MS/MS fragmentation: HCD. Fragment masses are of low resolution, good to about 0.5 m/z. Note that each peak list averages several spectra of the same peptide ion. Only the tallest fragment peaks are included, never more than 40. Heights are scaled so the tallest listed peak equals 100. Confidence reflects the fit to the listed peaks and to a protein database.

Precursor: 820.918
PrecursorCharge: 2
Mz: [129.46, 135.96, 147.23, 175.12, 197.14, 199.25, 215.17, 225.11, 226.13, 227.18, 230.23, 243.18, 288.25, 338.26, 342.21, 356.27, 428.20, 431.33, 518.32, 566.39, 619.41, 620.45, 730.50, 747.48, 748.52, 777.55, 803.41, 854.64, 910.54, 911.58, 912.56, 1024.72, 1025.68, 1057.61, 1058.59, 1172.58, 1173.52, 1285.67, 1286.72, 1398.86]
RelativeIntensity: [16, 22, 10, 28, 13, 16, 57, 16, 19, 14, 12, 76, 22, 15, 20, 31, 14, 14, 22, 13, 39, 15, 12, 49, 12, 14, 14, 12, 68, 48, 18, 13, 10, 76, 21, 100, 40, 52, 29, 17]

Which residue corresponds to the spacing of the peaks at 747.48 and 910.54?
Difference 163.06, in line with tyrosine (Y) (residue mass 163.06).

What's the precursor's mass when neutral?
The neutral mass is 1639.821 Da, from (m/z − 1.00728) × 2.

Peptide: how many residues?
A total of 13 residues.

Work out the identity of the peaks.
1172.58 y(9), 243.18 b(2), 1057.61 y(8), 910.54 y(7), 215.17 a(2), 1285.67 y(10), 747.48 y(6), 911.58 y(7) isotope, 1173.52 y(9) isotope, 619.41 y(5), 356.27 b(3), 1286.72 y(10) isotope, 175.12 y(1), 518.32 y(4), 1058.59 y(8) isotope, 226.13 b(2)-NH3, 1398.86 y(11), 225.11 b(2)-H2O, 338.26 b(3)-H2O, 620.45 y(5) isotope, 431.33 y(3), 566.39 b(5)-H2O, 748.52 y(6) isotope

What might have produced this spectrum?
ELLLDFYQTSQQR
Reliability: 99%

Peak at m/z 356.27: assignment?
That peak, m/z 356.27, is b(3): the first 3 residues (ELL), charge 1+.

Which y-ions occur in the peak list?
y1, y3, y4, y5, y6, y7, y8, y9, y10 and y11.